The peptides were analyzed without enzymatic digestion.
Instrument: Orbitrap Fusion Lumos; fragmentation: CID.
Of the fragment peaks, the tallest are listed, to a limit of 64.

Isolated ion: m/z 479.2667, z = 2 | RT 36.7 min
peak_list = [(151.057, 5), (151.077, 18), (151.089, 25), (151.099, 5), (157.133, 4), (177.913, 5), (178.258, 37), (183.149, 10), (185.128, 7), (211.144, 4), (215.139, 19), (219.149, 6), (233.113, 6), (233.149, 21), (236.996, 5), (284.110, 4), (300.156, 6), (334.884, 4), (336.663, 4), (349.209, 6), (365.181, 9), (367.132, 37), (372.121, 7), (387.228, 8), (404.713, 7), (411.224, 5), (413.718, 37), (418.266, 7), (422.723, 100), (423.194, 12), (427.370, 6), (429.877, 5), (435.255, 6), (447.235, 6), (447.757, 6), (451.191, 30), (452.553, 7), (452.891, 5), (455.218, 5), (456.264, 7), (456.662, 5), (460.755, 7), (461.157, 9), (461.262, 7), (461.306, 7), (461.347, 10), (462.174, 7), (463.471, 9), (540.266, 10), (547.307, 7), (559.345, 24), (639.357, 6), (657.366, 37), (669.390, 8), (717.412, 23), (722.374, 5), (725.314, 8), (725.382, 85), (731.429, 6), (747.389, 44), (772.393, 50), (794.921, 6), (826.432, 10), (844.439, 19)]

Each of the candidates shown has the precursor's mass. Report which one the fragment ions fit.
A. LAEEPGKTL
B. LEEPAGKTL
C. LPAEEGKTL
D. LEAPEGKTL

C fits best.

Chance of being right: 90%
Alternative assignments: LPAENVTIT, probability 10%
Peak annotations under the best match:
m/z 422.723: y8²⁺
m/z 725.382: b7
m/z 747.389: y7
m/z 413.718: b8²⁺
m/z 233.149: y2
m/z 215.139: y2-H2O
m/z 844.439: y8
m/z 183.149: a2
m/z 540.266: b5
m/z 826.432: b8
m/z 404.713: b8-H2O²⁺
m/z 418.266: y4
m/z 547.307: y5
m/z 411.224: b4
m/z 211.144: b2